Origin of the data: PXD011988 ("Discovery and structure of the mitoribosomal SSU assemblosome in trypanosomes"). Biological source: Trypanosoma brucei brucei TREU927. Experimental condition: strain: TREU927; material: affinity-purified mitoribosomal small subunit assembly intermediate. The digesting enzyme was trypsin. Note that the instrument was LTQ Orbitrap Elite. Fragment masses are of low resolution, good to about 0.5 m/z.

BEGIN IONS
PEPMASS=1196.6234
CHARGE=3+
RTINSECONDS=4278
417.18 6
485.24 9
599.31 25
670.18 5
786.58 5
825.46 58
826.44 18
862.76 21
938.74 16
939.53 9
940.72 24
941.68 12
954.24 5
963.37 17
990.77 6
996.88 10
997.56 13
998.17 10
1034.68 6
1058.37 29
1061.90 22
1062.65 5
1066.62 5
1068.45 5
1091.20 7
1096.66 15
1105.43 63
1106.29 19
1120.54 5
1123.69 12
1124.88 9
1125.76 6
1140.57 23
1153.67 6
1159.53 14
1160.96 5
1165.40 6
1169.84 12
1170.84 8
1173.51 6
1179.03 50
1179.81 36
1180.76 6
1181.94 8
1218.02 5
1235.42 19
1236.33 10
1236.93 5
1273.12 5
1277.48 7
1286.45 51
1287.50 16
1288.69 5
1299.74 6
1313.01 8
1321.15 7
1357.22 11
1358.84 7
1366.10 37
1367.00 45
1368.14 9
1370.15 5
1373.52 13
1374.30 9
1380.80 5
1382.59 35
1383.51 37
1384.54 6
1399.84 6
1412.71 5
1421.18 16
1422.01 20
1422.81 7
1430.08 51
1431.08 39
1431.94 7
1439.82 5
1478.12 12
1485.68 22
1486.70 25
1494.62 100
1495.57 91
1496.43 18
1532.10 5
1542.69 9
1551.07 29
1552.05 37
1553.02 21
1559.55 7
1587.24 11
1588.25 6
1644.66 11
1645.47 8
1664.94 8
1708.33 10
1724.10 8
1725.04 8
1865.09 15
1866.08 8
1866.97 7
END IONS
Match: LGMDAIEQC(+57.02)TLFSELRPGGLLYGKLPENPNVR
Confidence in the match: 90%
Close rivals: none
PTMs: carbamidomethylation on C9
Elemental formula: C158H255N43O48S2
Monoisotopic mass: 3586.8276 Da
Precursor error: +5.8 ppm
Explained intensity: 42%
Protein: Trans-sialidase (Tb09.211.4510, Q38D60)
Position in protein: 152-183
Protein's organism: Trypanosoma brucei
Peak identities: b4 417.18 | y4 485.24 | y5 599.31 | y7 825.46 | y7 isotope 826.44 | y16(2+) 862.76 | y8 938.74 | y17(2+) 940.72 | y26(3+) or y18(2+) 996.88 | y9 1066.62 | y20(2+) 1105.43 | y10 1123.69 | y10 isotope 1124.88 | y21-H2O(2+) 1169.84 | y21(2+) 1179.03 | y22(2+) 1235.42 | y24(2+) 1366.10 | b25(2+) 1382.59 | y12 1399.84 | y25(2+) 1430.08 | b27-NH3(2+) or b27-H2O(2+) 1486.70 | y26(2+) 1494.62 | y27(2+) 1551.07 | b28(2+) 1552.05 | y16 1724.10 | y16 isotope 1725.04